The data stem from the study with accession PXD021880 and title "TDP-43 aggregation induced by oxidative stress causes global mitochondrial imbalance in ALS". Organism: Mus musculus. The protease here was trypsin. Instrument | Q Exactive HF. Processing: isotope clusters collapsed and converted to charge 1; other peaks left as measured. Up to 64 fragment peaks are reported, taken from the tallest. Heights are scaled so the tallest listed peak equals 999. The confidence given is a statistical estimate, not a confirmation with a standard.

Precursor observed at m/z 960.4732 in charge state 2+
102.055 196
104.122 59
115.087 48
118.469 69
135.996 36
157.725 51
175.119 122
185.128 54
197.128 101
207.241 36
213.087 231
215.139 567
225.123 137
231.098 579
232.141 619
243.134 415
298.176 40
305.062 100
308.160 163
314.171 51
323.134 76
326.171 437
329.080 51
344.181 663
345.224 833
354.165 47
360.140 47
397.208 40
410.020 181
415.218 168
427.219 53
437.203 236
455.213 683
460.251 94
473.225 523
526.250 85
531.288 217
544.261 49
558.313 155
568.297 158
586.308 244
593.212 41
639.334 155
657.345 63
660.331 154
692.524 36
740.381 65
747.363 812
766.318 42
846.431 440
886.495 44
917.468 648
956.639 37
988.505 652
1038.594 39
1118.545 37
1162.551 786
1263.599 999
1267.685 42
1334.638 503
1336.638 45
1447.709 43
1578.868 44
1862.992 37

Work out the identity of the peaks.
a1+: 102.055
y1+: 175.119
int LA: 185.128
int TE-H2O: 213.087
a2+: 215.139
b2-H2O+: 225.123
int TE: 231.098
y2+: 232.141
b2+: 243.134
int ELA: 314.171
b3-H2O+: 326.171
b3+: 344.181
y3+: 345.224
int TELA: 415.218
b4-H2O+: 455.213
y4+: 460.251
b4+: 473.225
y5+: 531.288
a5+: 558.313
b5-H2O+: 568.297
b5+: 586.308
b6-H2O+: 639.334
b6+: 657.345
y6+: 660.331
b7-H2O+: 740.381
y7+: 747.363
y8+: 846.431
y9+: 917.468
y10+: 988.505
y11+: 1162.551
y12+: 1263.599
y13+: 1334.638
y14+: 1447.709

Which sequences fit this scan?
EITELATC[+71.0371]AAVSEADIGR
Confidence: 90%
Also possible: -

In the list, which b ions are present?
b2, b3, b4, b5 and b6.

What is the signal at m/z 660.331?
For m/z 660.331, the assignment is y6+: the last 6 residues (EADIGR), charge 1+.

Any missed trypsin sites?
There are none.

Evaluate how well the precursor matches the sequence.
With a calculated m/z of 960.4726, the error comes to +0.6 ppm.